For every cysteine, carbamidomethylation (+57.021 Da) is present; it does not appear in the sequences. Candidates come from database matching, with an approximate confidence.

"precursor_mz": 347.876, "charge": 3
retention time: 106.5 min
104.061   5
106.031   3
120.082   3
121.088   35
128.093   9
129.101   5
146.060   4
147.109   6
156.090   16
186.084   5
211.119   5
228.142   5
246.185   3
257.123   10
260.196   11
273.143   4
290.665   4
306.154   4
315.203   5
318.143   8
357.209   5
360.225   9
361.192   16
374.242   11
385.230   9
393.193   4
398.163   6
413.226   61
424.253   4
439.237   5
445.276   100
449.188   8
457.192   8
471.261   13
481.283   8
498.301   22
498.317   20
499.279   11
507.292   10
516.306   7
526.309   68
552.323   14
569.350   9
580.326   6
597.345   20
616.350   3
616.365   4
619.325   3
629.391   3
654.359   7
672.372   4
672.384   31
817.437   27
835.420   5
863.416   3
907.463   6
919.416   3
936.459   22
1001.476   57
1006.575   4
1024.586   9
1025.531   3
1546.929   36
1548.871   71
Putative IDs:
- ARANLAANLK	99%
Modified residues: none; Elemental formula: C44H80N16O13; Theoretical neutral mass: 1040.6091 Da; Cleavages seen: 7 of 9; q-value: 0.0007; Source protein: LPP20 lipoprotein (lpp20, P0A0V0); Location: 89-98; Organism: Helicobacter pylori; Order taken from the database: A1-R2, A3-N4
Fragment annotation:
- 129.101: y1-18
- 147.109: y1
- 211.119: b2-17
- 228.142: b2
- 257.123: AAN internal
- 260.196: y2
- 290.665: b6-17^2
- 315.203: y6^2
- 357.209: y3-17
- 374.242: y3
- 385.230: a4
- 413.226: b4
- 445.276: y4
- 498.317: a5
- 499.279: y5-17
- 516.306: y5
- 526.309: b5
- 569.350: a6
- 580.326: b6-17
- 597.345: b6
- 629.391: y6

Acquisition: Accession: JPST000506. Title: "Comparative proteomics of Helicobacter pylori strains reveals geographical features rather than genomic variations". Sample details: organism: Helicobacter pylori. Protein digestion was performed with trypsin.